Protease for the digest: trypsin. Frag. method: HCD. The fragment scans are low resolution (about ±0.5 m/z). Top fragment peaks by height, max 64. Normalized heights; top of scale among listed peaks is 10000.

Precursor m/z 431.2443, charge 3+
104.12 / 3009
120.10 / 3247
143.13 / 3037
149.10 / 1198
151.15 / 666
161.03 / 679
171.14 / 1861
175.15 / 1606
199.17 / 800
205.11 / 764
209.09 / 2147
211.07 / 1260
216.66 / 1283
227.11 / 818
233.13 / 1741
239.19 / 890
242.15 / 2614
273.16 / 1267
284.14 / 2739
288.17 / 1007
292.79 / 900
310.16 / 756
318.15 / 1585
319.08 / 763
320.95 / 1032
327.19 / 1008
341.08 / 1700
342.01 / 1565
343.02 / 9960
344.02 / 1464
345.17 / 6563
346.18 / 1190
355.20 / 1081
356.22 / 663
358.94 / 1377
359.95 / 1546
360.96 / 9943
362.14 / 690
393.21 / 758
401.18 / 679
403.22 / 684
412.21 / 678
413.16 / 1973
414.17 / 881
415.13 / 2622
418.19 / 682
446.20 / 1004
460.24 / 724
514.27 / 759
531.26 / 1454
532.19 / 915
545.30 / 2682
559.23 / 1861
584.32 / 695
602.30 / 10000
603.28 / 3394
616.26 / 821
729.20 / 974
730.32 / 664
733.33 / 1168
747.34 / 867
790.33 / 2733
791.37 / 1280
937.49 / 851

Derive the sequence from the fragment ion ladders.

The precursor, m/z 431.2443 with charge state 3+, has neutral mass 1290.711 Da.

Take water plus a proton (19.018) as the start and read the y series from the C-terminus:
y1 175.15: +156.13 = R
y2 288.17: +113.02 = L/I
y3 345.17: +57.00 = G
y5 545.30: +200.13 = a mass that would fit A + E, or L/I + S, or T + V
y6 602.30: +57.00 = G
y7 733.33: +131.03 = M
y8 790.33: +57.00 = G
y9 937.49: +147.16 = F
Last y -> MH+ (whole peptide): 354.23 = unidentified residues

b ladder, read from the N-terminal end, beginning with a proton (1.007):
b? 242.15: +241.14 = a mass that would fit K/Q + L/I
b? 355.20: +113.05 = L/I
b? 747.34: +392.14 = unidentified residues

The steps fix [241.14 Da]LFGMG[200.13 Da]GLR, where a mass stands for residues that they leave open. Any L could be I.

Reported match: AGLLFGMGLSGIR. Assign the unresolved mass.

- AGL: calculated 241.143, observed 241.14
- LS: calculated 200.116, observed 200.13
Its calculated mass is 1290.712 Da, and the precursor gives 1290.711.

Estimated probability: 99%
Ion assignments:
- 175.15: y1
- 288.17: y2
- 345.17: y3
- 216.66: y4^2+
- 545.30: y5
- 273.16: y5^2+
- 602.30: y6
- 733.33: y7
- 790.33: y8
- 937.49: y9
- 242.15: b3
- 355.20: b4
- 747.34: b8
- 415.13: y4-NH3
- 584.32: y6-H2O
- 292.79: y6-H2O^2+
- 460.24: y9-H2O^2+
- 327.19: y3-H2O or a4
- 559.23: b6 or b12^2+
- 104.12: Imm-M
- 120.10: Imm-F
- 603.28: y6 M+1
- 791.37: y8 M+1